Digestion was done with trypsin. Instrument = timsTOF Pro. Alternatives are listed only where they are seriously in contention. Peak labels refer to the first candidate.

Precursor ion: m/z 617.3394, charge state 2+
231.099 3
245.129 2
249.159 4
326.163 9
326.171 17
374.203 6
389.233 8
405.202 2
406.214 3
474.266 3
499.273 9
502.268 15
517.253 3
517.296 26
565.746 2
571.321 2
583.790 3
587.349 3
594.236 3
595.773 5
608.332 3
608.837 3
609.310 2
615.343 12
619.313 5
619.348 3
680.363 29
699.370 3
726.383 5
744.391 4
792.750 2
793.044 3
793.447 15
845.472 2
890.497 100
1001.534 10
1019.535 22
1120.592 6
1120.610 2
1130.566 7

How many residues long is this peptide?
Number of residues: 10.

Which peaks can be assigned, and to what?
y3 389.233 | y4 517.296 | y5 680.363 | y6 793.447 | y7 890.497 | y8 1019.535 | y9 1120.592 | y8-H2O 1001.534 | b3-H2O 326.171 | b6-H2O 699.370 | p-H2O 2+ 608.332 | p-NH3 2+ 608.837 | internal TE 231.099 | internal PLYQ 502.268 | internal PLYQLE 744.391

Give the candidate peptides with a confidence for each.
LTEPLYQLEK
Estimated probability: 99%
Other contenders: none close